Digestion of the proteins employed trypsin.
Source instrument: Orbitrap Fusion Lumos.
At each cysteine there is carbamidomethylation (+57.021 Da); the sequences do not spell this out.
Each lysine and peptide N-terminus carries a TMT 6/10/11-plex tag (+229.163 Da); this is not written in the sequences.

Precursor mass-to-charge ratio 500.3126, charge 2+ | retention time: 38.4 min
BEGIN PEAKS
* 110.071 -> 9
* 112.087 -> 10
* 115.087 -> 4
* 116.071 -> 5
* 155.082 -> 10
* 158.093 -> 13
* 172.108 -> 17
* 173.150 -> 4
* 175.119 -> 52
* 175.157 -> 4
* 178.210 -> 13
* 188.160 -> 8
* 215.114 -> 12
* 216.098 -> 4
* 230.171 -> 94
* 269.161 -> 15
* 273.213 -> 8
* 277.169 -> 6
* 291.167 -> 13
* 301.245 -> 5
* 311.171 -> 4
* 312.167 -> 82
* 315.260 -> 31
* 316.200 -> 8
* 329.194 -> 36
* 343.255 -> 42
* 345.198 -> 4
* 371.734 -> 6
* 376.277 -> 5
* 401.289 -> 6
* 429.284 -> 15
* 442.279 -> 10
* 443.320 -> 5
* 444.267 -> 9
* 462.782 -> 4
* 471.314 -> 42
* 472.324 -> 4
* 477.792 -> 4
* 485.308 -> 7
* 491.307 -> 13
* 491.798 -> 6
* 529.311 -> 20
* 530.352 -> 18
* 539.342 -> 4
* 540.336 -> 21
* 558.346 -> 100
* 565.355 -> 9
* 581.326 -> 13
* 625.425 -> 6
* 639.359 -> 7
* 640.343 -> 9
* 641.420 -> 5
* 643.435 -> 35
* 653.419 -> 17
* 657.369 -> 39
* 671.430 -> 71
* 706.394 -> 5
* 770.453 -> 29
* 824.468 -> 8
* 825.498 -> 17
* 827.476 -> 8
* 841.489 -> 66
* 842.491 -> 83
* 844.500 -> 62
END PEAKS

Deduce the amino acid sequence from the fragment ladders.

The neutral mass calculated from the precursor m/z 500.3126 and charge 2+ is 998.611 Da.

y-ion series, C-terminus onward, starting at 19.018 (water plus a proton):
y1 175.119: +156.101 = R
y3 329.194: +154.075 = maybe G + P; order not shown
y4 442.279: +113.085 = L/I
y5 529.311: +87.032 = S
y6 657.369: +128.058 = Q
Remaining mass between the last y ion and MH+: 342.25 = L/I with the terminal +229.16

b ladder from the N-terminus, baseline proton = 1.007:
b1 343.255: +342.248 = L/I with the terminal +229.16
b2 471.314: +128.059 = Q
b3 558.346: +87.032 = S
b4 671.430: +113.084 = L/I
b6 825.498: +154.068 = maybe G + P; order not shown
Gap between the last b ion and the whole peptide (MH+, less water): 156.11 = R

Result: LQSL[154.068 Da]R, incomplete where a mass is shown. Any L could be I.

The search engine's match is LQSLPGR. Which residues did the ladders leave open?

The gap of 154.068 is PG, calculated 154.074.
The whole peptide comes to 998.608 Da, against 998.611 measured.

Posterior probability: 95%
Ion assignments: imm. R-NH3 (112.087) | int PG (155.082) | y(1)-NH3 (158.093) | y(1) (175.119) | y(2)-NH3 (215.114) | int QS (216.098) | intact tag (230.171) | y(3)-NH3 (312.167) | a(1) (315.260) | y(3) (329.194) | b(1) (343.255) | y(4) (442.279) | a(2) (443.320) | b(2) (471.314) | p-H2O²⁺ (491.307) | p-NH3²⁺ (491.798) | y(5) (529.311) | a(3) (530.352) | b(3)-H2O (540.336) | b(3) (558.346) | y(6)-H2O (639.359) | y(6)-NH3 (640.343) | a(4) (643.435) | b(4)-H2O (653.419) | y(6) (657.369) | b(4) (671.430) | b(6) (825.498)